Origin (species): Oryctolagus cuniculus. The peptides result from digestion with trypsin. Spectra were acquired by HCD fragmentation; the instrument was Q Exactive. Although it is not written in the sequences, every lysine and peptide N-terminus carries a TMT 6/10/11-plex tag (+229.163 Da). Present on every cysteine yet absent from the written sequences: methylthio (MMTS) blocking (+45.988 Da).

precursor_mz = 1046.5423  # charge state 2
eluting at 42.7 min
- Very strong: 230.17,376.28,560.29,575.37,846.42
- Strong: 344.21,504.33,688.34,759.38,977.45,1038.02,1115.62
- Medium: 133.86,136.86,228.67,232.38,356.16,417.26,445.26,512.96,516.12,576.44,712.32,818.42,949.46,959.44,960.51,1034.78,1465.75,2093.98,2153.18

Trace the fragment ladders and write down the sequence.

Given a precursor m/z of 1046.5423 and a charge of 2+, the neutral mass equals 2091.070 Da.

y series, read from the C-terminus, beginning at water plus a proton (19.018):
y1 376.28: +357.26 = K(+229.16)
y2 504.33: +128.05 = Q
y3 575.37: +71.04 = A
y? 1115.62: +540.25 = a gap of unknown composition
Intact peptide (MH+) less the final y ion: 976.46 = a gap of unknown composition

b-ion ladder, read starting at the N-terminus, from a single proton (1.007):
b1 344.21: +343.20 = N with the terminal +229.16
b2 445.26: +101.05 = T
b3 560.29: +115.03 = D
b4 688.34: +128.05 = Q
b5 759.38: +71.04 = A
b6 846.42: +87.04 = S
b7 977.45: +131.03 = M

These steps get as far as NTDQASM<540.25>AQK, leaving the gaps open.

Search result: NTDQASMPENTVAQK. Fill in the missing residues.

- PENTV: calculated 540.254, observed 540.25
Whole peptide: calculated 2091.067 Da, measured 2091.070.

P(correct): 99%
Peaks accounted for: 230.17 cleaved tag, 344.21 b1, 376.28 y1, 417.26 a2, 445.26 b2, 504.33 y2, 560.29 b3, 575.37 y3, 688.34 b4, 759.38 b5, 818.42 a6, 846.42 b6, 949.46 a7, 959.44 b7-H2O, 977.45 b7, 1038.02 prec-NH3^2, 1115.62 y8